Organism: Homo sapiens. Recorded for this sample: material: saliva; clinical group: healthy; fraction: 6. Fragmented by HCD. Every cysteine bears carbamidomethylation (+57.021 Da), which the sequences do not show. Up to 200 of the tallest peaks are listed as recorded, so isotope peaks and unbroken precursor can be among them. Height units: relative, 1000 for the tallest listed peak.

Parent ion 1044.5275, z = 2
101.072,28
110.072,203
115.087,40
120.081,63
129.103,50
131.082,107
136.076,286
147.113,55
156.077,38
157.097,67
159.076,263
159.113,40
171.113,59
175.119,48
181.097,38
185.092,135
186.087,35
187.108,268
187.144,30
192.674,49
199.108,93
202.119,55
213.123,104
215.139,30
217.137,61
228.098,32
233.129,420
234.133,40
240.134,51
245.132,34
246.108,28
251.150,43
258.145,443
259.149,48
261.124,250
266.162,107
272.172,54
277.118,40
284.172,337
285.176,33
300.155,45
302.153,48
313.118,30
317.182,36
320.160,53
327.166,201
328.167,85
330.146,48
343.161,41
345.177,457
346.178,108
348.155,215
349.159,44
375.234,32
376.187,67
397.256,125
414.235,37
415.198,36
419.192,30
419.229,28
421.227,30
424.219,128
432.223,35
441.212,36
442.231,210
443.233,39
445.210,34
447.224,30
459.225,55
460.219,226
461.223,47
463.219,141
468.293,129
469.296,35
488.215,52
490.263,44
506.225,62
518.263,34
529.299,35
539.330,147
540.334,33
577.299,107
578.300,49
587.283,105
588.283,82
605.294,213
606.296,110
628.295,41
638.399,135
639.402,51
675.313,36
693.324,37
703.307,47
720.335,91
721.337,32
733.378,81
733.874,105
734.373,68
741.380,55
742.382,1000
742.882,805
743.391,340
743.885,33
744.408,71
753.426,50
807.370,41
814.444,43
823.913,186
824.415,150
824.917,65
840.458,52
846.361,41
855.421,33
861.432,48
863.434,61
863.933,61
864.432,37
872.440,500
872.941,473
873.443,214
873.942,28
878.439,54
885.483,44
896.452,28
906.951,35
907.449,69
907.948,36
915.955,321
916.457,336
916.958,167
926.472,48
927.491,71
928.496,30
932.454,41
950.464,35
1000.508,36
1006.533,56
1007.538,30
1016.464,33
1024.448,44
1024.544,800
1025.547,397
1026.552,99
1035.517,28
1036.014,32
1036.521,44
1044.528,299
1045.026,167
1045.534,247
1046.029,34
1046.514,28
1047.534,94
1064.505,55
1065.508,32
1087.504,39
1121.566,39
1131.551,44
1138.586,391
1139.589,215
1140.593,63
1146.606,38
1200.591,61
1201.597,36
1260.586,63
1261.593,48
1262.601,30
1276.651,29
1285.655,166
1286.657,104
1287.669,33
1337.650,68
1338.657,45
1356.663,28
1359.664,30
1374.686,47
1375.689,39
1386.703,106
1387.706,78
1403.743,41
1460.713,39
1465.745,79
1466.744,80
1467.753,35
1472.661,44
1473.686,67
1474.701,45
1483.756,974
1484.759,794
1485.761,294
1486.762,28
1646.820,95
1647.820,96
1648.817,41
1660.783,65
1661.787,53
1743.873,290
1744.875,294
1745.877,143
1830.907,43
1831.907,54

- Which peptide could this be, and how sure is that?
  SAVSPYPTFNPSSDVAALHK
Certainty: secure, 99%

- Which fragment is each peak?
  H immonium at 110.07, F immonium at 120.08, y1-H2O at 129.10, a2 at 131.08, Y immonium at 136.08, y1 at 147.11, internal SP-CO at 157.10, b2 at 159.08, internal VS-CO at 159.11, internal AV at 171.11, internal PT-H2O at 181.10, internal SP at 185.09, internal VS at 187.11, internal PT at 199.11, internal PY-CO at 233.13, internal PY-CO iso1 at 234.13, b3-H2O at 240.13, internal LH at 251.15, b3 at 258.15, b3 iso1 at 259.15, internal PY at 261.12, y2-H2O at 266.16, y2 at 284.17, y2 iso1 at 285.18, a4 at 317.18, b4-H2O at 327.17, internal PTF-H2O at 328.17, internal SPY-H2O at 330.15, b4 at 345.18, internal PTF at 346.18, internal SPY at 348.16, internal SPY iso1 at 349.16, y3 at 397.26, a5 at 414.24, b5-H2O at 424.22, b5 at 442.23, b5 iso1 at 443.23, internal SPYP at 445.21, internal VSPY at 447.22, internal PYPT at 459.23, internal PTFN at 460.22, internal PTFN iso1 at 461.22, y4 at 468.29, y4 iso1 at 469.30, y5 at 539.33, y5 iso1 at 540.33, a6 at 577.30, a6 iso1 at 578.30, b6-H2O at 587.28, b6-H2O iso1 at 588.28, b6 at 605.29, internal PYPTF at 606.30, y6 at 638.40, y6 iso1 at 639.40, internal PYPTFN at 720.34, internal PYPTFN iso1 at 721.34, y14-H2O^2 at 733.38, y14-NH3^2 at 733.87, y14-NH3^2 iso1 at 734.37, y14^2 at 742.38, y14^2 iso1 at 742.88, y14^2 iso2 at 743.39, y7 at 753.43, y15^2 at 823.91, y15^2 iso1 at 824.42, y15^2 iso2 at 824.92, y8 at 840.46, y16-H2O^2 at 863.43, y16-H2O^2 iso1 at 863.93, y16-H2O^2 iso2 at 864.43, y16^2 at 872.44, y16^2 iso1 at 872.94, y16^2 iso2 at 873.44, y16^2 iso3 at 873.94, y17-H2O^2 at 906.95, y17-NH3^2 at 907.45, y17-NH3^2 iso1 at 907.95, y17^2 at 915.96, y17^2 iso1 at 916.46, y17^2 iso2 at 916.96, y9 at 927.49, y9 iso1 at 928.50, b9-H2O at 932.45, b9 at 950.46, y10-H2O at 1006.53, y10-H2O iso1 at 1007.54, y10 at 1024.54, y10 iso1 at 1025.55, y10 iso2 at 1026.55, p-H2O^2 at 1035.52, p-H2O^2 iso1 at 1036.01, p-H2O^2 iso2 at 1036.52, p^2 at 1044.53, p^2 iso1 at 1045.03, p^2 iso2 at 1045.53, p^2 iso3 at 1046.03, b10 at 1064.51, b10 iso1 at 1065.51, y11-NH3 at 1121.57, y11 at 1138.59, y11 iso1 at 1139.59, y11 iso2 at 1140.59, y12 at 1285.66, y12 iso1 at 1286.66, y12 iso2 at 1287.67, y13 at 1386.70, y13 iso1 at 1387.71, y14-H2O at 1465.75, y14-H2O iso1 at 1466.74, y14-H2O iso2 at 1467.75, y14 at 1483.76, y14 iso1 at 1484.76, y14 iso2 at 1485.76, y14 iso3 at 1486.76, y15 at 1646.82, y15 iso1 at 1647.82, y15 iso2 at 1648.82, y16 at 1743.87, y16 iso1 at 1744.88, y16 iso2 at 1745.88, y17 at 1830.91, y17 iso1 at 1831.91